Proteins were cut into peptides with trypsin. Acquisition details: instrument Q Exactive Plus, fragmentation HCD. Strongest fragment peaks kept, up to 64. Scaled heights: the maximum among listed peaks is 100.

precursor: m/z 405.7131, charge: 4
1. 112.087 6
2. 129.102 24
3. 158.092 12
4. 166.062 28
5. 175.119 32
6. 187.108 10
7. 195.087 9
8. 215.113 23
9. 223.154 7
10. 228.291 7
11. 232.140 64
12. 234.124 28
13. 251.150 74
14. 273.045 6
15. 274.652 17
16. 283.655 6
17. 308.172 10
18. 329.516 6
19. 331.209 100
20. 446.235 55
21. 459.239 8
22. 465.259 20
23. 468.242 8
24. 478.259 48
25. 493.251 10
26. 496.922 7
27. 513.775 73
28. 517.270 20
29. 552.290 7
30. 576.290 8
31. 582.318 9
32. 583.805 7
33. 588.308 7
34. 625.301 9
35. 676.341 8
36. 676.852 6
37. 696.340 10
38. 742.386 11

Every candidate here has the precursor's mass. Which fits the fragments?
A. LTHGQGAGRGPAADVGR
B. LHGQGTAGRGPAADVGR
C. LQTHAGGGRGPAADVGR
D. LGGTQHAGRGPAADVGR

B fits best.

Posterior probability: 99%
Assigned peaks: 112.087 R-NH3 immonium, 158.092 y1-NH3, 175.119 y1, 195.087 int(HG), 215.113 y2-NH3, 223.154 a2, 232.140 y2, 251.150 b2, 308.172 b3, 331.209 y3, 446.235 y4, 459.239 b10-H2O++, 465.259 a5, 468.242 b10++, 478.259 y10++, 493.251 b5, 513.775 y11++, 517.270 y5, 552.290 b12++, 576.290 b6-H2O, 583.805 y13-H2O++, 588.308 y6, 676.341 y15-H2O++, 742.386 y8